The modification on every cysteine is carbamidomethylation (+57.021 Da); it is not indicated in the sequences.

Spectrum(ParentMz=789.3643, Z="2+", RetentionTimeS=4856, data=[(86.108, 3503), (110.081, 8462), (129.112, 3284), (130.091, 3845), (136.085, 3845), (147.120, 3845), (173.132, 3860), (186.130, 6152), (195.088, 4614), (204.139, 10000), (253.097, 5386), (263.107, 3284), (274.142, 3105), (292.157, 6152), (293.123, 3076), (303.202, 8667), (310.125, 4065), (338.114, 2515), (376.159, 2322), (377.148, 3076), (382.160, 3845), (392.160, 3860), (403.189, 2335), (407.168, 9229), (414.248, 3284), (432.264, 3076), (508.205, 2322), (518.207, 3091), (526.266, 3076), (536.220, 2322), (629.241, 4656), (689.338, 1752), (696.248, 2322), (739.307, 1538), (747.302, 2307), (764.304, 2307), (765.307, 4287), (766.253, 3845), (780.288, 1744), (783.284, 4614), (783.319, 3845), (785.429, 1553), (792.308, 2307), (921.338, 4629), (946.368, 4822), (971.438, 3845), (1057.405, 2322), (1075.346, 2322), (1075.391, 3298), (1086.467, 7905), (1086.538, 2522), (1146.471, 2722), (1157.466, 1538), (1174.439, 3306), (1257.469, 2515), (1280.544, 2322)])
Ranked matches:
* VTPGHDFNDYEVGK (0.90)
Molecular formula: C70H100N18O24; Monoisotopic mass: 1576.7158 Da; Error: -1.1 ppm; Intensity explained: 12%; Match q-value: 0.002; From protein: Valine--tRNA ligase (valS, P56000); Protein positions: 279-292; Observed mass: 1576.714 Da
Fragment assignments: 303.202 = y3+ | 971.438 = y8+ | 1086.467 = y9+ | 1280.544 = y11+ | 1146.471 = b10+

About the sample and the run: Sample conditions: organism: Helicobacter pylori. The proteins were cleaved with trypsin.